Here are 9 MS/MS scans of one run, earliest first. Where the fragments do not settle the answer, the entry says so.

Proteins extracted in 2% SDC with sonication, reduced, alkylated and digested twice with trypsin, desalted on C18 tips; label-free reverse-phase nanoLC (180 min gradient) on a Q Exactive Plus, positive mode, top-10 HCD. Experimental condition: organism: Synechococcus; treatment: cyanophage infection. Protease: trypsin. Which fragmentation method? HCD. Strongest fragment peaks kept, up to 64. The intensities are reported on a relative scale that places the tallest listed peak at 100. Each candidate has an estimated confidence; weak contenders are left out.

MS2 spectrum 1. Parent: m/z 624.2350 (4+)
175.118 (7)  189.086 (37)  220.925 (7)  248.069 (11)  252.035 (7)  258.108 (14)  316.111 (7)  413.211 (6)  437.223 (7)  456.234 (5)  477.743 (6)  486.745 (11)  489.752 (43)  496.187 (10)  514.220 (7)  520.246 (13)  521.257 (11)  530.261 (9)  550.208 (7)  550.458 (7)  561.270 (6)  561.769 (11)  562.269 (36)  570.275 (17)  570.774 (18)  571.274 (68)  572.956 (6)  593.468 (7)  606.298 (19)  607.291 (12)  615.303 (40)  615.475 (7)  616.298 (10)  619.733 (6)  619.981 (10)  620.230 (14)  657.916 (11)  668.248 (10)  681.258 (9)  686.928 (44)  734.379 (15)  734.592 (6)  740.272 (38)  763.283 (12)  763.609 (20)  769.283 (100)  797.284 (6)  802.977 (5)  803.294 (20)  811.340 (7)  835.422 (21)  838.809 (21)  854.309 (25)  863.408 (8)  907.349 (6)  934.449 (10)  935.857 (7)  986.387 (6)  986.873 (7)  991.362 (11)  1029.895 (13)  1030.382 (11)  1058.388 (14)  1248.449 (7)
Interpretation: STSC(cam)STGHANNEPC(cam)HGEGSC(cam)GC(cam)K (confidence 0.99)
Explained intensity: 45%
Bonds covered: 14 of 22
Ions assigned:
y6	668.248
y7 +E	797.284
y8 +G	854.309
y9 +H	991.362
y9^2	496.187
y11 +PC(cam)	1248.449
y14^2 +NNE	803.294
y15^2 +A	838.809
y16^2 +H	907.349
y17^2 +G	935.857
y18^2 +T	986.387
y18^3	657.916
y19^2 +S	1029.895
y19^3	686.928
y20^3 +C(cam)	740.272
y21^3 +S	769.283
y22^3 +T	802.977
b2 +ST	189.086
b7	681.258
b3-H2O	258.108
b11-H2O^2	550.208
p-H2O^4	619.733
p-NH3^4	619.981
internal SC(cam)	248.069
p-NH3^4 13C	620.230

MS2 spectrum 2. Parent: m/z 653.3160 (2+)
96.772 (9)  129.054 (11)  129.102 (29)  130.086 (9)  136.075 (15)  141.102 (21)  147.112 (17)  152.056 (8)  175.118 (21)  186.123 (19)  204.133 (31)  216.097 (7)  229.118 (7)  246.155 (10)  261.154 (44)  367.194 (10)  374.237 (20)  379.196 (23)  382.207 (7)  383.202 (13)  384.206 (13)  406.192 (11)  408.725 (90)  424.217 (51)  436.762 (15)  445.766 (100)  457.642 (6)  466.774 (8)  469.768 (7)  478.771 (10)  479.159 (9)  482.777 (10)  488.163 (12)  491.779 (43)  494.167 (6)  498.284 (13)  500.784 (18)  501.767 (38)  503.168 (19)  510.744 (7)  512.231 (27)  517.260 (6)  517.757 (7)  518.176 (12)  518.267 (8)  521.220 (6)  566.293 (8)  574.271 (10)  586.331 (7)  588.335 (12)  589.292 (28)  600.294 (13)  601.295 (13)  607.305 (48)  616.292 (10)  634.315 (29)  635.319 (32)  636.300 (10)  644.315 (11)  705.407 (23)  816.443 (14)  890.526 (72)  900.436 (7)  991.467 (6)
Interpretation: K(cam)EQQTIDSDGK (confidence 0.25); or KE(cam)QQTIDSDGK (confidence 0.15)
Same sequence; the site is what is uncertain.
Ions assigned for the leading candidate:
y1 +K	147.112
y2 +G	204.133
y4 +SD	406.192
y5 +D	521.220
y9	991.467
b7	900.436
y1-H2O	129.102
y1-NH3	130.086
y2-H2O	186.123
y6-H2O	616.292
b6-H2O^2	384.206
p-H2O^2	644.315

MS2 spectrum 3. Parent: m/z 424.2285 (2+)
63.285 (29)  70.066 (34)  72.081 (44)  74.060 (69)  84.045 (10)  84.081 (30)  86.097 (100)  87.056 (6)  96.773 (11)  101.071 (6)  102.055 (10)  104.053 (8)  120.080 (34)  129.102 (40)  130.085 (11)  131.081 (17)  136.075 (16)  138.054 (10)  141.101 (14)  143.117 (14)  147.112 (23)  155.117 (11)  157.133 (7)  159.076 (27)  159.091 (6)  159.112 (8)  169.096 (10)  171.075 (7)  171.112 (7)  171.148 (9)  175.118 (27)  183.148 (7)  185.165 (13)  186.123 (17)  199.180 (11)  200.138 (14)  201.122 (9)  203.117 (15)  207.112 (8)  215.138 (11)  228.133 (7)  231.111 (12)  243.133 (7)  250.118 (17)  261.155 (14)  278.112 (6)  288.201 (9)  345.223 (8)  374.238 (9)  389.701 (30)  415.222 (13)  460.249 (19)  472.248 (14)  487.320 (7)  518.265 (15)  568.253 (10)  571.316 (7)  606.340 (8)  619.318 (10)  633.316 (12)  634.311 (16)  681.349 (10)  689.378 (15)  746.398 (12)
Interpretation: TGSDLLNK (confidence 0.90)
Explained intensity: 38%
Bonds covered: 6 of 7
Ions assigned:
y1 +K	147.112
y2 +N	261.155
y3 +L	374.238
y4 +L	487.320
y6 +SD	689.378
y7 +G	746.398
b2 +TG	159.076
y1-H2O	129.102
y1-NH3	130.085
a1	74.060
a2	131.081
p-H2O^2	415.222
imm. K-NH3	84.081
imm. L/I	86.097
imm. N	87.056

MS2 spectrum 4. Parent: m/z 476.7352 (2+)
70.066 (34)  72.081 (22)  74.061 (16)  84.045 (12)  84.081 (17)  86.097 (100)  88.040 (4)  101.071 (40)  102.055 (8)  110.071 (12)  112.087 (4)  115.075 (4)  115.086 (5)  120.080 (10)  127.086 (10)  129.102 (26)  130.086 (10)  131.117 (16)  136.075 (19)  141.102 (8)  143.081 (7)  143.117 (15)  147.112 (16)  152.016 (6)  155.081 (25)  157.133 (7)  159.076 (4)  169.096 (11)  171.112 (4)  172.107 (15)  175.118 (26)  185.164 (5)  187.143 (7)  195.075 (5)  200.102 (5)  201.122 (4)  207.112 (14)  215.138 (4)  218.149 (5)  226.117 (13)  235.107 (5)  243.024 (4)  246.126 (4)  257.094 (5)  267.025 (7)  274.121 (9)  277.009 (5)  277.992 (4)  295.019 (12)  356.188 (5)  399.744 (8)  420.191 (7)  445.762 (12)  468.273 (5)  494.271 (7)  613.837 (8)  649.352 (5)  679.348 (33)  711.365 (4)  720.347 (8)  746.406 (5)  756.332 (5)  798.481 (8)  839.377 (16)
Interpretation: IC(cam)GQFATR (confidence 0.95)
Explained intensity: 37%
Bonds covered: 4 of 7
Ions assigned:
y1 +R	175.118
y4 +FAT	494.271
y6 +GQ	679.348
y7 +C(cam)	839.377
y7^2	420.191
b2 +IC(cam)	274.121
a2	246.126
imm. T	74.061
imm. Q-NH3	84.045
imm. L/I	86.097
imm. Q	101.071
imm. R-NH3	112.087
imm. F	120.080

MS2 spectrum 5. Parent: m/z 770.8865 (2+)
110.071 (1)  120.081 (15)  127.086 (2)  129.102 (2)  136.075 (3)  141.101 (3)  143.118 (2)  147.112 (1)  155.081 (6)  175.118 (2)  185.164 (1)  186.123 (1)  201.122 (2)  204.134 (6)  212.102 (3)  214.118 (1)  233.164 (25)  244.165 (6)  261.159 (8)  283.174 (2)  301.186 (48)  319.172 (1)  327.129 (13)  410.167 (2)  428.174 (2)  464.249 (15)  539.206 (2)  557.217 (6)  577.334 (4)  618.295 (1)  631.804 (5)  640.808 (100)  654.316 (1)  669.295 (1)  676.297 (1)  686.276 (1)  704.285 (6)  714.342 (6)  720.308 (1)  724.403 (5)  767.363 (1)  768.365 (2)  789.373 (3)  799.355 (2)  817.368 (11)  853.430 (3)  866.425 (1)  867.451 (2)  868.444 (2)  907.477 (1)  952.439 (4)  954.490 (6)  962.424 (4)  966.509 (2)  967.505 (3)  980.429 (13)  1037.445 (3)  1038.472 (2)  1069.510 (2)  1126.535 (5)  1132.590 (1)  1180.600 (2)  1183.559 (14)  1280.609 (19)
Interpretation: unassigned

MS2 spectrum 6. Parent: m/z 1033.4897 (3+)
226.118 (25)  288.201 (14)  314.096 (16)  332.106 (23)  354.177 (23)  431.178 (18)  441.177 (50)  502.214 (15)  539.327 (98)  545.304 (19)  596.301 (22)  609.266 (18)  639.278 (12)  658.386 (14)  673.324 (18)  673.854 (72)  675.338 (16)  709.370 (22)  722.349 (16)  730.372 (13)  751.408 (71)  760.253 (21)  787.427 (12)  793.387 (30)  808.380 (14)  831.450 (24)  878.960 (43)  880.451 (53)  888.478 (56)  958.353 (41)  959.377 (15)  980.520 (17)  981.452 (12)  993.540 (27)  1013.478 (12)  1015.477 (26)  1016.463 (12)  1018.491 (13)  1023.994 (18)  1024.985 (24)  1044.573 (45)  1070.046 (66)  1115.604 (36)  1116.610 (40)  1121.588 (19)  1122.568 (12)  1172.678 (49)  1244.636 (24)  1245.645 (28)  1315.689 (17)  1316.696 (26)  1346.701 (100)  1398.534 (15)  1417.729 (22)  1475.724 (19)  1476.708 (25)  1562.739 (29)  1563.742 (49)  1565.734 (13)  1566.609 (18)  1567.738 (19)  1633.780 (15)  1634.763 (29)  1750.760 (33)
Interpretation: AIDDDDDPTPPMDPALAPQQLEPDPAPVR with an M+2 precursor (confidence 0.90)
Explained intensity: 44%
Bonds covered: 11 of 28
Ions assigned:
y5	539.327
y7 +PD	751.408
y8 +E	880.451
y9 +L	993.540
y10 +Q	1121.588
y12 +PQ	1346.701
y12^2	673.854
y13 +A	1417.729
y13^2	709.370
y20^2	1070.046
b7	760.253
b9 +PT	958.353
b13	1398.534
b15 +PA	1566.609
b17 +LA	1750.760
internal PQQ	354.177
internal PPMD	441.177
internal PQQLE	596.301
internal PPMDPA	609.266
internal PTPPMD	639.278

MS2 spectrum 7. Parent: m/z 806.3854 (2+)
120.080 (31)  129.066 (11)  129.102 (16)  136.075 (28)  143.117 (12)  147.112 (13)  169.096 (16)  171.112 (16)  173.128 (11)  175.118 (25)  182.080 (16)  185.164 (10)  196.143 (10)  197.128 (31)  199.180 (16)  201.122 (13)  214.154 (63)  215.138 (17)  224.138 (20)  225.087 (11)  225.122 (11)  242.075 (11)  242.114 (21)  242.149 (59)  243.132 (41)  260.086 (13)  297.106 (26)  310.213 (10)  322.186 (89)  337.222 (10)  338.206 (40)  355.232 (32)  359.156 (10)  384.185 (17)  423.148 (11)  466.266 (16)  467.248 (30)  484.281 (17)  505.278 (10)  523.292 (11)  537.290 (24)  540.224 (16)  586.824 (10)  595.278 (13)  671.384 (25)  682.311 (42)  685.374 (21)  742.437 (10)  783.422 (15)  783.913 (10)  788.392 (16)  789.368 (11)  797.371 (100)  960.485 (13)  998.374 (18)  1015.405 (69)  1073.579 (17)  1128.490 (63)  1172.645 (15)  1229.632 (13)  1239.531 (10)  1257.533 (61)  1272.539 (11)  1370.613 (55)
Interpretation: QLLEIW(diox)DSSADFR (confidence 0.90)
Explained intensity: 60%
Bonds covered: 8 of 12
Ions assigned:
y1 +R	175.118
y2 +F	322.186
y5 +SAD	595.278
y6 +S	682.311
y8 +W(diox)D	1015.405
y9 +I	1128.490
y10 +E	1257.533
y11 +L	1370.613
b2 +QL	242.149
b3 +L	355.232
y8-NH3	998.374
y10-H2O	1239.531
b2-H2O	224.138
b2-NH3	225.122
b3-H2O	337.222
b3-NH3	338.206
b4-H2O	466.266
b4-NH3	467.248
a2	214.154
p-H2O^2	797.371
internal LE-CO	215.138
internal LE	243.132
imm. F	120.080

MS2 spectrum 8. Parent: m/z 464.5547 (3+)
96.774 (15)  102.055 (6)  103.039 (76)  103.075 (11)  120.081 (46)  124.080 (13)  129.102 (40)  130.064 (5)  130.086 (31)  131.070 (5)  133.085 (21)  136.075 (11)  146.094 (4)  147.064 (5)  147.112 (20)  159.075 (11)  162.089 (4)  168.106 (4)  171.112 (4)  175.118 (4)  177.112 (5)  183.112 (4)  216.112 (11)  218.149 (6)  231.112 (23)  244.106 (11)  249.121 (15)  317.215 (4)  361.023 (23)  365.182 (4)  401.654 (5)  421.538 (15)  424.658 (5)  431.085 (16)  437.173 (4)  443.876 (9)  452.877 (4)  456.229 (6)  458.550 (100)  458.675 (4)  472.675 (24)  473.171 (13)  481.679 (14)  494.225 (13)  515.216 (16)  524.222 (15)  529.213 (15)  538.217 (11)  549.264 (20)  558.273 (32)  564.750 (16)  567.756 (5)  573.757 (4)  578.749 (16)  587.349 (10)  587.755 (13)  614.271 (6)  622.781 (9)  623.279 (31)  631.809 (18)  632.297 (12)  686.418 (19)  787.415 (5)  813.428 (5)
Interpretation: EFGFTVENLVAK with a calcium ion in place of two protons (+37.947 Da); the site is not settled (confidence 0.90)
Ions assigned:
y1 +K	147.112
y2 +A	218.149
y3 +V	317.215
y8^2	456.229
y10^2 +GF	558.273
y11^2 +F	631.809
y11^3	421.538
y1-H2O	129.102
y1-NH3	130.086
y10-H2O^2	549.264
a1	102.055
a2	249.121
p-H2O^3	458.550
imm. F	120.081

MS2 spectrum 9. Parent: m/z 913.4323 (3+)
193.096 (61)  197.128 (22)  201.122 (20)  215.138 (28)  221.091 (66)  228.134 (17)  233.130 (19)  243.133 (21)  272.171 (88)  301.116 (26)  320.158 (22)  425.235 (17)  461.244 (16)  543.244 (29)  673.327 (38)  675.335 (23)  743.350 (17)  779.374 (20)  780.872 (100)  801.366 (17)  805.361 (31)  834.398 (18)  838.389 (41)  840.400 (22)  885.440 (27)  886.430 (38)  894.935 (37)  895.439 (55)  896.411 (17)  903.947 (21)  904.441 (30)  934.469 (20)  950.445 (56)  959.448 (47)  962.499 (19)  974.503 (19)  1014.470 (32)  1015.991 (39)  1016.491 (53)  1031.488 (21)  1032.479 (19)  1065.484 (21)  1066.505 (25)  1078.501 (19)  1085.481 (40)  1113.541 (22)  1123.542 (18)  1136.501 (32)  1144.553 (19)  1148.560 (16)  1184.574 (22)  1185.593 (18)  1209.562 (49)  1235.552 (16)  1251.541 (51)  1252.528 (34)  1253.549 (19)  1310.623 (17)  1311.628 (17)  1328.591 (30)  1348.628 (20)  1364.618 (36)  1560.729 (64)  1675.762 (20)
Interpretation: GYVGDNTLELDPVIDADGNHSFNFK with an M+1 precursor (confidence 0.99)
Explained intensity: 53%
Bonds covered: 15 of 24
Ions assigned:
y6	779.374
y8 +GN	950.445
y9 +D	1065.484
y10 +A	1136.501
y11 +D	1251.541
y12 +I	1364.618
y14 +PV	1560.729
y14^2	780.872
y15 +D	1675.762
y15^2	838.389
y16^2 +L	894.935
y17^2 +E	959.448
y18^2 +L	1015.991
y19^2 +T	1066.505
y20^2 +N	1123.542
y22^2 +GD	1209.562
b2 +GY	221.091
b3 +V	320.158
y16-NH3^2	886.430
a2	193.096
internal PV	197.128
internal TL	215.138
internal LE	243.133
internal LDPV	425.235
y16^2 13C	895.439
y18^2 13C	1016.491